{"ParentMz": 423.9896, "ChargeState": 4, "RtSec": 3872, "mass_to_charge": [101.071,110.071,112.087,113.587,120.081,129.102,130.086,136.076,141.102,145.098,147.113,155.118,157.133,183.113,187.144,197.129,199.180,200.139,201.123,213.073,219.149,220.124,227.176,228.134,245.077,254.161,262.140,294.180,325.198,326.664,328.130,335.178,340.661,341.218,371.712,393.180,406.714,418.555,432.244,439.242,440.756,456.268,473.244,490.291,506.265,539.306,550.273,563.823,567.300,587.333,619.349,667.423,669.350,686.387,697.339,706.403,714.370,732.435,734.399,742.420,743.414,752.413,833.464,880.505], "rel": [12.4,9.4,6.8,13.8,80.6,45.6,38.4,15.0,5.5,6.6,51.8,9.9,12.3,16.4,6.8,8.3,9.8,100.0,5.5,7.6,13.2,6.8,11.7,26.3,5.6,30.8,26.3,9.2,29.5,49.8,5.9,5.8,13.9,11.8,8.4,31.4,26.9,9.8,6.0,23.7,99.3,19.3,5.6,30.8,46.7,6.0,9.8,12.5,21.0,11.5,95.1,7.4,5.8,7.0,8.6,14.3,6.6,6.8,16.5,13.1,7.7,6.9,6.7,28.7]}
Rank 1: RPANQFVPRLYGFK
Confidence in the match: confident
Mods: none
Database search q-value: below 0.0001
Protein: Casein kinase II subunit beta (Csnk2b, P67871)
Protein's organism: Mus musculus
Precursor neutral mass: 1691.929 Da
Residues whose order the peaks leave open: R1-P2, P8-G12
Identified fragments: 147.113 y1, 294.180 y2, 880.505 y7, 440.756 y7^2+, 490.291 y8^2+, 563.823 y9^2+, 254.161 b2, 325.198 b3, 439.242 b4, 220.124 b4^2+, 567.300 b5, 714.370 b6, 129.102 y1-H2O, 130.086 y1-NH3, 432.244 y7-NH3^2+, 550.273 b5-NH3, 697.339 b6-NH3, 539.306 a5, 197.129 int. VP, 587.333 int. PRLYG, 734.399 int. PRLYGF, 101.071 Imm-Q, 112.087 Imm-R-NH3, 120.081 Imm-F, 136.076 Imm-Y

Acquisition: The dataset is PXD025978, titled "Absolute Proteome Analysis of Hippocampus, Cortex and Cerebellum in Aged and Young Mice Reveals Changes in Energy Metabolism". Source organism: Mus musculus. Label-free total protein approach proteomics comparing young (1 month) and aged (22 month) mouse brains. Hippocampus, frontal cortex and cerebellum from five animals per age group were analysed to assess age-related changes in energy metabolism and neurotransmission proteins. Recorded for this sample: strain: C57BL/10J; extract: SDS lysate, MED FASP LysC and trypsin digest. The enzyme used for digestion was trypsin. Tandem mass spectra were obtained on Q Exactive HF by means of HCD fragmentation.